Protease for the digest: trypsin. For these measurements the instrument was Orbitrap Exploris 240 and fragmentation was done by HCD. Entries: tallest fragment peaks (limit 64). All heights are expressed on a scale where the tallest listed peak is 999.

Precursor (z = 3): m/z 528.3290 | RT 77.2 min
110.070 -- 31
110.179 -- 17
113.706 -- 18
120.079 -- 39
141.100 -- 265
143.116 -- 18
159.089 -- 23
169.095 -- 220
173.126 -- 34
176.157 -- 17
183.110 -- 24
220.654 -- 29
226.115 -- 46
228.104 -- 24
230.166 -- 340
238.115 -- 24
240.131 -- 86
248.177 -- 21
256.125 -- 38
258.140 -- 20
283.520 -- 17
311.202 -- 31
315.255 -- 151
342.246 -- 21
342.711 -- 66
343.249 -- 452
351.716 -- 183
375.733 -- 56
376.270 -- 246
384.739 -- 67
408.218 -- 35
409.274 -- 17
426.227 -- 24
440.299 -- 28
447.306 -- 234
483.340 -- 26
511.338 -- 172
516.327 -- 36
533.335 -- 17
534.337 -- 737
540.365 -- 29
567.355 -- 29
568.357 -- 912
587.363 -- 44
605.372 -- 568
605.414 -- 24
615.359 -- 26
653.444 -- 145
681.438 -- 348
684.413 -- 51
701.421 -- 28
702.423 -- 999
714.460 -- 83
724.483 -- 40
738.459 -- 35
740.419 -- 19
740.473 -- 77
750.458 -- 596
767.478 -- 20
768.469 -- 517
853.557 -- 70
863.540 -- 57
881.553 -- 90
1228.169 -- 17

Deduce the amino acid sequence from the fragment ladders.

The 3+ precursor ion, m/z 528.3290, has neutral mass 1581.965 Da.

Starting from water plus a proton (19.018), the y series reads from the C-terminus:
y1 376.270: +357.252 = K(+229.16)
y2 447.306: +71.036 = A
y3 534.337: +87.031 = S
y4 605.372: +71.035 = A
y5 702.423: +97.051 = P
From the last y ion up to MH+: 880.55 = unidentified residues

b ladder (N-terminus first), start = proton (1.007):
b1 343.249: +342.242 = L/I with the terminal +229.16
b2 440.299: +97.050 = P
b3 511.338: +71.039 = A
b4 568.357: +57.019 = G
b5 681.438: +113.081 = L/I
b6 768.469: +87.031 = S
b7 881.553: +113.084 = L/I

The peptide comes out as [+229.1629]-LPAGISLPASAK[+229.1629], calculated mass 1581.986 Da. The mass differences alone cannot distinguish L from I.

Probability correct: 99%
Identified fragments: 702.423 (y5), 568.357 (b4), 534.337 (y3), 750.458 (b6-H2O), 605.372 (y4), 768.469 (b6), 343.249 (b1), 681.438 (b5), 230.166 (cleaved tag), 141.100 (int(PA-CO)), 376.270 (y1), 447.306 (y2), 169.095 (int(PA)), 351.716 (y5^2), 511.338 (b3), 315.255 (a1), 653.444 (a5), 881.553 (b7), 240.131 (int(GIS-H2O)), 740.473 (a6), 853.557 (a7), 342.711 (y5-H2O^2), 863.540 (b7-H2O), 684.413 (y5-H2O), 226.115 (int(PAG)), 587.363 (y4-H2O), 256.125 (int(PAS)), 516.327 (y3-H2O), 540.365 (a4), 440.299 (b2), 483.340 (a3), 238.115 (int(PAS-H2O)), 426.227 (int(PAGIS)), 258.140 (int(GIS))